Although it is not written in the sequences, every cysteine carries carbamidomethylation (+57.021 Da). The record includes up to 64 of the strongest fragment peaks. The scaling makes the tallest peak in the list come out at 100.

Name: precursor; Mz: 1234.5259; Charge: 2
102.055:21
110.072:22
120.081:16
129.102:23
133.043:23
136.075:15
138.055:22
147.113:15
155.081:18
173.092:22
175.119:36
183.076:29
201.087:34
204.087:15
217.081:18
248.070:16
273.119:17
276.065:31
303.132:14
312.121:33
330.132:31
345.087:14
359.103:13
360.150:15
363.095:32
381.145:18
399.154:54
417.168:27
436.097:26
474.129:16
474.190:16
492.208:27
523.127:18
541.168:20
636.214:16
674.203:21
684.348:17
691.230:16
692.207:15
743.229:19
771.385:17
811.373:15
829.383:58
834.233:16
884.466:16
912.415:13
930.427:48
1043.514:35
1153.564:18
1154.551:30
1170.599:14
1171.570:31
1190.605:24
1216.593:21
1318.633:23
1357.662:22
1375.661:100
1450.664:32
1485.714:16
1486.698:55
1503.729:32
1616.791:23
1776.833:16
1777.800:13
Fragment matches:
  492.208 y7
  829.383 y10 +HSL
  930.427 y11 +T
  1043.514 y12 +L
  1171.570 y13 +Q
  1318.633 y14 +F
  1375.661 y15 +G
  1503.729 y16 +Q
  1616.791 y17 +L
  1776.833 y18 +C
  201.087 b2 +EA
  330.132 b3 +E
  417.168 b4 +S
  692.207 b6 +CD
  303.132 y4-H2O
  360.150 y5-H2O
  474.190 y7-H2O
  811.373 y10-H2O
  912.415 y11-H2O
  1153.564 y13-H2O
  1154.551 y13-NH3
  1357.662 y15-H2O
  1485.714 y16-H2O
  1486.698 y16-NH3
  183.076 b2-H2O
  312.121 b3-H2O
  399.154 b4-H2O
  674.203 b6-H2O
  834.233 b7-H2O
  102.055 a1
  173.092 a2
  217.081 internal ES
  248.070 internal SC
  273.119 internal GGGT
  276.065 internal CD
  345.087 internal SCD-H2O
  363.095 internal SCD
  436.097 internal CDC
  523.127 internal SCDC
  110.072 H immonium
  120.081 F immonium
  133.043 C(cam) immonium
Hits:
* EAESCDCLQGFQLTHSLGGGTGSG (very high, 99%)
Molecular formula: C99H154N30O40S2
Theoretical neutral mass: 2467.0380 Da
Precursor error: -0.3 ppm
Intensity explained: 73%
Neutral mass: 2467.037 Da
Order not fixed by the main ion series: E1-A2, C5-D6, H15-L17, G18-G24

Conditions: Taxon: Homo sapiens. The fragments were produced by HCD.